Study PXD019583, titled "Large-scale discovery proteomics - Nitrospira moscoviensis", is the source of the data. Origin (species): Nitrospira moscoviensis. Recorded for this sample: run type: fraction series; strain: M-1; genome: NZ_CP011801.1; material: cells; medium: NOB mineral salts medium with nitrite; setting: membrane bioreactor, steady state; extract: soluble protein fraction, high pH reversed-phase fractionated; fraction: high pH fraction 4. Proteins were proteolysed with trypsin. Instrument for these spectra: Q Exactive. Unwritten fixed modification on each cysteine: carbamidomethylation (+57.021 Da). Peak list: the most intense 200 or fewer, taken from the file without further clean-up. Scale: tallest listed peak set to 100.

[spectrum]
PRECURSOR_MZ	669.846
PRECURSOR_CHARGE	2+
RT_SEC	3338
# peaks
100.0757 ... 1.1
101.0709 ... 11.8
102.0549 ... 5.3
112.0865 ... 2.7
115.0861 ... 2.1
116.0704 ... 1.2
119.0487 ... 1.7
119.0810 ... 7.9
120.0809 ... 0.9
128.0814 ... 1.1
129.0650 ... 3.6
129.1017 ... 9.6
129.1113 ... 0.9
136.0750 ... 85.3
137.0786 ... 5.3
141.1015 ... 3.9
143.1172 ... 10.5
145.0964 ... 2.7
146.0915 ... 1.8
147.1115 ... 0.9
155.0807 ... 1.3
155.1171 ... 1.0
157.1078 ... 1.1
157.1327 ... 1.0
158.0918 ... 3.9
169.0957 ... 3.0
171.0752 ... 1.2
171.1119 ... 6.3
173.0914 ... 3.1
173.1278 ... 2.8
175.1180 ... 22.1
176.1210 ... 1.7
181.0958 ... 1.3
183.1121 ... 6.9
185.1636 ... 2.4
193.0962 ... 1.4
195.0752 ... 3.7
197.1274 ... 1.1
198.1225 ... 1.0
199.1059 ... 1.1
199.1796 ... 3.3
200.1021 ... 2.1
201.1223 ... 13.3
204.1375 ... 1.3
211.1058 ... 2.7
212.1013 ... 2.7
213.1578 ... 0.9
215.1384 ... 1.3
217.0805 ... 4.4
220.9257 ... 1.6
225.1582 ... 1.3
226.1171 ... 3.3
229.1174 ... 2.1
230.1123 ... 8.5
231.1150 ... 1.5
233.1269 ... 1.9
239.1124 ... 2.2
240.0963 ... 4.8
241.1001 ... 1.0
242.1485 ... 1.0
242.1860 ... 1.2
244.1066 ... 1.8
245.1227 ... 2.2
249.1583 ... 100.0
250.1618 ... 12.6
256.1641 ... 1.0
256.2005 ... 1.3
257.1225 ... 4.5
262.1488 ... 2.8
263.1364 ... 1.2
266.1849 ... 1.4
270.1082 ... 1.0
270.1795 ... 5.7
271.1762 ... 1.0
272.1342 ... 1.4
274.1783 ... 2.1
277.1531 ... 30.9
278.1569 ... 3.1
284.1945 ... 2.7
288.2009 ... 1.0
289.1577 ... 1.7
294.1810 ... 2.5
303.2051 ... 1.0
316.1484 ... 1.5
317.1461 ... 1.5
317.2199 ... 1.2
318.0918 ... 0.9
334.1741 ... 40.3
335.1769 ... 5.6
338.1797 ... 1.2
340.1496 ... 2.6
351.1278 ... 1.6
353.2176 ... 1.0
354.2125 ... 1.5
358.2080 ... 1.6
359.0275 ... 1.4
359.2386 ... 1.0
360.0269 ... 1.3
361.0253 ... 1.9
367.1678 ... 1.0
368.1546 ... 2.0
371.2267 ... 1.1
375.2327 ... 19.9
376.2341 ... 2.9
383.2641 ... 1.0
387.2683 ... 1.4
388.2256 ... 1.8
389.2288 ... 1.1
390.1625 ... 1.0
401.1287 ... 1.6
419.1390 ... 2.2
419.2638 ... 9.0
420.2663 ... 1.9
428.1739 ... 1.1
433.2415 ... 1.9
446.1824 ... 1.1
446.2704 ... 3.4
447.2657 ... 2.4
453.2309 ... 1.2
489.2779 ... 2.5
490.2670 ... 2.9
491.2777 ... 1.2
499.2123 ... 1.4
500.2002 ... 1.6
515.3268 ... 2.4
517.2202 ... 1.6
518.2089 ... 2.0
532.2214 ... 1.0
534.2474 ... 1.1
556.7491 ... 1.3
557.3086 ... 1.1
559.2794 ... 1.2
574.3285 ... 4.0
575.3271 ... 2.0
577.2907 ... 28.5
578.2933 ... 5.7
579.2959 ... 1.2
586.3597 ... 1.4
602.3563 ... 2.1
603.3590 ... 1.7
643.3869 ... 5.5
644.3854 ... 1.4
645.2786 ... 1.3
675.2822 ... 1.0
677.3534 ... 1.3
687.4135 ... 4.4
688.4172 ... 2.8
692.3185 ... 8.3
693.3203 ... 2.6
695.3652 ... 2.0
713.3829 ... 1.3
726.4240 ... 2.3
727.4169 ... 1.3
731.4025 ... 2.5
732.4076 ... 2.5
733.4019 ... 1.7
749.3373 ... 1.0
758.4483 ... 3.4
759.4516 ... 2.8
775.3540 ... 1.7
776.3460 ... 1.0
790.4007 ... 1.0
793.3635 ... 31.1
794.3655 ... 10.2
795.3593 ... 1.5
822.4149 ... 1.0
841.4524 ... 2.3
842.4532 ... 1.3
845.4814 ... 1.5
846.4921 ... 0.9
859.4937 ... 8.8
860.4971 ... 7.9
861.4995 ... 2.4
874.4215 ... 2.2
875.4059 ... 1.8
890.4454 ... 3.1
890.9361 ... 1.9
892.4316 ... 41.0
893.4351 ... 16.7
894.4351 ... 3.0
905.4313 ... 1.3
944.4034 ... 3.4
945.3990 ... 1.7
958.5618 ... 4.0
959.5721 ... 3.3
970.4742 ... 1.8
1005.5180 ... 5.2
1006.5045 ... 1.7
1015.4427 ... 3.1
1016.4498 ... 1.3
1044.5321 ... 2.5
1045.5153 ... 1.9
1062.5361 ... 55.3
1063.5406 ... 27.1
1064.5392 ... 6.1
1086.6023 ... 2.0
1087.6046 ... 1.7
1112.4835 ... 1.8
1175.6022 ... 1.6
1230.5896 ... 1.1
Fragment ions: 175.1180: y1 +R, 262.1488: y2 +S, 375.2327: y3 +L, 577.2907: y5 +SD, 692.3185: y6 +D, 793.3635: y7 +T, 892.4316: y8 +V, 1005.5180: y9 +I, 1062.5361: y10 +G, 277.1531: b2 +YI, 334.1741: b3 +G, 157.1078: y1-H2O, 158.0918: y1-NH3, 245.1227: y2-NH3, 358.2080: y3-NH3, 559.2794: y5-H2O, 775.3540: y7-H2O, 874.4215: y8-H2O, 875.4059: y8-NH3, 1044.5321: y10-H2O, 1045.5153: y10-NH3, 249.1583: a2, 143.1172: IG-CO internal, 171.1119: IG internal, 173.1278: VT-CO internal, 183.1121: VT-H2O internal, 185.1636: IV-CO internal, 201.1223: VT internal, 213.1578: IV internal, 217.0805: TD internal, 229.1174: DL internal, 270.1795: GIV internal, 284.1945: IGI internal, 316.1484: VTD internal, 318.0918: DSD internal, 371.2267: GIVT internal, 383.2641: IGIV internal, 419.1390: TDSD internal, 112.0865: R-NH3 immonium, 129.1113: R immonium, 136.0750: Y immonium, 137.0786: Y immonium M+1, 176.1210: y1 M+1, 250.1618: a2 M+1, 278.1569: b2 M+1, 335.1769: b3 M+1, 376.2341: y3 M+1, 578.2933: y5 M+1, 579.2959: y5 M+2, 693.3203: y6 M+1, 794.3655: y7 M+1, 893.4351: y8 M+1, 894.4351: y8 M+2, 1063.5406: y10 M+1, 1064.5392: y10 M+2
Rank 1: YIGIVTDSDLSR, 0.99
Cleavages seen: 9 of 11
Protein match: CBS domain-containing protein (NITMOv2_1283, A0A0K2G9R5)
Location: 201-212
Species: Nitrospira moscoviensis
Observed mass: 1337.677 Da
Residues the ladder does not order: Y1-I2, S8-D9